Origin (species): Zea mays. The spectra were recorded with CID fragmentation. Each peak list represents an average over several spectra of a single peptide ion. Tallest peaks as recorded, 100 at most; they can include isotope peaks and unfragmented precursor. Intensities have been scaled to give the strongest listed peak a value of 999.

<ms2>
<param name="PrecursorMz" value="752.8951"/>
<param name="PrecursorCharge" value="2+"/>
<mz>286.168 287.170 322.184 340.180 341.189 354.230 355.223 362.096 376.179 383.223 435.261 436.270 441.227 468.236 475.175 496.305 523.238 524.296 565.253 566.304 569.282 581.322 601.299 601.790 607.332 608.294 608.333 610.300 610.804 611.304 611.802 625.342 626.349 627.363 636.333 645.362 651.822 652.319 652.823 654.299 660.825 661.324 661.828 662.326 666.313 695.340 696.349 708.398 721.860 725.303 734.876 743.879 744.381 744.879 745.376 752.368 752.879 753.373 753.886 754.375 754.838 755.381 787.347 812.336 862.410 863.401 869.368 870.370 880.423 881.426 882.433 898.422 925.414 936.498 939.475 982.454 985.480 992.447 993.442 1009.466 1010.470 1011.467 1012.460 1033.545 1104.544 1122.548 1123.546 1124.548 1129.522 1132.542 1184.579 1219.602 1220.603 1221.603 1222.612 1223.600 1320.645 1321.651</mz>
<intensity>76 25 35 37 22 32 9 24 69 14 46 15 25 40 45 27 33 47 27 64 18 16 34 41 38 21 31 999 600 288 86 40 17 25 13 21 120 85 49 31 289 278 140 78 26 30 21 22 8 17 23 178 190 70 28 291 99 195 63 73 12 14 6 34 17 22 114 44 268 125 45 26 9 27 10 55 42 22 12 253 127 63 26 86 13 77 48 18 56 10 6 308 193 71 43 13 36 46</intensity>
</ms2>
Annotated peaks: y2 = 322.184, y3 = 435.261, y4 = 566.304, y5 = 695.340, y7 = 880.423, y8 = 1009.466, y9 = 1122.548, y10 = 1219.602, y10 2+ = 610.300, y11 = 1320.645, y11 2+ = 660.825, b3 = 286.168, b4 = 383.223, b5 = 496.305, b6 = 625.342, b9 = 939.475, y7-H2O = 862.410, y7-NH3 = 863.401, y8-NH3 = 992.447, y9-H2O = 1104.544, y10-H2O 2+ = 601.299, y10-NH3 2+ = 601.790, y11-H2O 2+ = 651.822, b6-H2O = 607.332, a4 = 355.223, prec-H2O 2+ = 743.879, prec-NH3 2+ = 744.381, prec 2+ = 752.879, internal-PLE = 340.180, internal-TPLE = 441.227, internal-PLEQ = 468.236, internal-PLEQGE = 654.299, b3 isotope = 287.170, y3 isotope = 436.270, b6-H2O isotope = 608.333, y10 2+ isotope = 610.804, y10 2+ 2nd isotope = 611.304, y10 2+ 3rd isotope = 611.802, b6 isotope = 626.349, y11-H2O 2+ isotope = 652.319, y11-H2O 2+ 2nd isotope = 652.823, y11 2+ isotope = 661.324, y11 2+ 2nd isotope = 661.828, y11 2+ 3rd isotope = 662.326, y5 isotope = 696.349, prec-NH3 2+ isotope = 744.879, prec-NH3 2+ 2nd isotope = 745.376, y7 isotope = 881.426, y7 2nd isotope = 882.433, y8-NH3 isotope = 993.442, y8 isotope = 1010.470, y8 2nd isotope = 1011.467, y8 3rd isotope = 1012.460, y9 isotope = 1123.546, y9 2nd isotope = 1124.548, y10 isotope = 1220.603, y10 2nd isotope = 1221.603, y10 3rd isotope = 1222.612, y11 isotope = 1321.651
Assignment: ALTPLEQGEMLFR - 0.99
Backbone bonds with an ion: 9 of 12; Protein match: Divinyl chlorophyllide a 8-vinyl-reductase, chloroplastic (DVR, B6SZW0); Residues the ladder does not order: A1-L2, Q7-G8, F12-R13